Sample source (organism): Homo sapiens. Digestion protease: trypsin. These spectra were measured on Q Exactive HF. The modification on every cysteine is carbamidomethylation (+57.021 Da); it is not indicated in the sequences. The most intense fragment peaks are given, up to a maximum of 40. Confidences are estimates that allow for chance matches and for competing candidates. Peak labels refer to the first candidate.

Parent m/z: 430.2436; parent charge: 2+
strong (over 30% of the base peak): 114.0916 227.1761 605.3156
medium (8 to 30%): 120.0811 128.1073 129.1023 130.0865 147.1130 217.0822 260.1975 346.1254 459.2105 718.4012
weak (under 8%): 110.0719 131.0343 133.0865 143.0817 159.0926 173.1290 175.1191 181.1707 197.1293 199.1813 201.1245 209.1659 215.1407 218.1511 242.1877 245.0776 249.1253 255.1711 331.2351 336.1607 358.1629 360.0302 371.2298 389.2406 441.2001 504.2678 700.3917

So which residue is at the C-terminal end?
Lysine [K].

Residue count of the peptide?
The peptide is 7 residues long.

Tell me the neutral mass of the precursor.
858.473 Da, calculated as (m/z − 1.00728) × 2.

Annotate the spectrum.
- y(1), 147.1130
- y(2), 260.1975
- y(3), 389.2406
- y(4), 504.2678
- y(5), 605.3156
- y(6), 718.4012
- b(2), 255.1711
- y(1)-H2O, 129.1023
- y(1)-NH3, 130.0865
- y(2)-H2O, 242.1877
- y(3)-H2O, 371.2298
- y(6)-H2O, 700.3917
- a(1), 114.0916
- a(2), 227.1761
- internal-LT-H2O, 197.1293
- internal-LT, 215.1407
- internal-TD, 217.0822
- internal-DE, 245.0776
- internal-TDE, 346.1254
- internal-DEL, 358.1629
- internal-LTDE, 459.2105

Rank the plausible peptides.
[Acetyl]-VLTDELK (confidence 85%)

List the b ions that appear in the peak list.
b2.

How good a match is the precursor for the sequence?
m/z calculated: 430.2422. Resulting error: +3.3 ppm.

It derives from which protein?
Transforming growth factor-beta-induced protein ig-h3 (TGFBI, Q15582), residues 180 to 186.